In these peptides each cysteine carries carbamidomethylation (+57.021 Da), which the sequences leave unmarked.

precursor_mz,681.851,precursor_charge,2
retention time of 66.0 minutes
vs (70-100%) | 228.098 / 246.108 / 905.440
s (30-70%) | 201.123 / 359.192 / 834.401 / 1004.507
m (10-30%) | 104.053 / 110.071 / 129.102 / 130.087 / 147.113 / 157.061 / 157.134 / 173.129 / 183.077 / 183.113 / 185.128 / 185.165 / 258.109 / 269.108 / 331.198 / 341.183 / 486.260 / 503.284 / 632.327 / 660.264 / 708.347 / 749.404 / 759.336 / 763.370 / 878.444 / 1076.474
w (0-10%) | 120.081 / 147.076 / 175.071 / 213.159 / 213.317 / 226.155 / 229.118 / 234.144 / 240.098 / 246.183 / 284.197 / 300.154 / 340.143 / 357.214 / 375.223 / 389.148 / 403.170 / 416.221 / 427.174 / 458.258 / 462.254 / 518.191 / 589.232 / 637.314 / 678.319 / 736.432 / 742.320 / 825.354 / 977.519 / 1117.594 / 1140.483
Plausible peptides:
1. SSALVAAMEQEVK (high, 99%)
Chemical formula: C57H99N15O21S; Monoisotopic mass: 1361.6861 Da; Intensity explained: 74%; Neutral mass: 1361.687 Da
Ion assignments: [(147.11, "y1"), (246.18, "y2"), (375.22, "y3"), (503.28, "y4"), (632.33, "y5"), (763.37, "y6"), (834.40, "y7"), (905.44, "y8"), (1004.51, "y9"), (1117.59, "y10"), (175.07, "b2"), (246.11, "b3"), (359.19, "b4"), (458.26, "b5"), (129.10, "y1-H2O"), (130.09, "y1-NH3"), (357.21, "y3-H2O"), (486.26, "y4-NH3"), (157.06, "b2-H2O"), (228.10, "b3-H2O"), (341.18, "b4-H2O"), (147.08, "a2"), (331.20, "a4"), (157.13, "int. AL-CO"), (185.13, "int. AL"), (185.17, "int. LV-CO"), (201.12, "int. EV-CO"), (213.16, "int. LV"), (229.12, "int. EV"), (240.10, "int. EQ-H2O"), (258.11, "int. EQ"), (284.20, "int. ALV"), (389.15, "int. MEQ"), (518.19, "int. MEQE"), (104.05, "imm. M")]

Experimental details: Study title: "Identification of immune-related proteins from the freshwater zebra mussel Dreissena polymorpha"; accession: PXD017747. The biological source of the sample is Dreissena polymorpha. The peptides come from proteins digested with trypsin. Note that the instrument was Q Exactive HF.